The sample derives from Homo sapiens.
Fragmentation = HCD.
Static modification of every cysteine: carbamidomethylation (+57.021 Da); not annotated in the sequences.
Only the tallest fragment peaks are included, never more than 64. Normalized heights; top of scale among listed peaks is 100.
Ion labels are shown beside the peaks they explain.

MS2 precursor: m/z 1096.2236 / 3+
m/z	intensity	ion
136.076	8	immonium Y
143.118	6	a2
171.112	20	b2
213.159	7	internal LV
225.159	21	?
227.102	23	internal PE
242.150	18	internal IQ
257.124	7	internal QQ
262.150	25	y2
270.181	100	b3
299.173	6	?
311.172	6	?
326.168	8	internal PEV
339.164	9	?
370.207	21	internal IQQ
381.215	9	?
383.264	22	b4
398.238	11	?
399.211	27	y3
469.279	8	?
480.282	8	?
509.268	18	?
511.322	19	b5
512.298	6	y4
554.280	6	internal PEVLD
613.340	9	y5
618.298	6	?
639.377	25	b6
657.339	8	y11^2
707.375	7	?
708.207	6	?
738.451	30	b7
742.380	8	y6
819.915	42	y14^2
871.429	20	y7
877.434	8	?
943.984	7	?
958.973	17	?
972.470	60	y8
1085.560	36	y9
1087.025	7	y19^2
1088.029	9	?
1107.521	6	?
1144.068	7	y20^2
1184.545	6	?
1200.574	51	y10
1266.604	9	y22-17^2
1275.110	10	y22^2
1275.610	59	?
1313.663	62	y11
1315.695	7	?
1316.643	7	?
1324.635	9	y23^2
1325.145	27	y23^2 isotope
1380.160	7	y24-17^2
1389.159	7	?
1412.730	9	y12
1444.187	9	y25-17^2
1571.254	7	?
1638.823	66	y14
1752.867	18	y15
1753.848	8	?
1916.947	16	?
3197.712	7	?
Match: GLVIQQVFDNGSIYNPEVLDITEETLHSR (99%)
Precursor mass error: -0.8 ppm
Share of listed intensity explained: 75%
Protein match: Large ribosomal subunit protein uL10 (RPLP0, P05388)
Position in protein: 186-214
Species: Homo sapiens
Precursor neutral mass: 3285.649 Da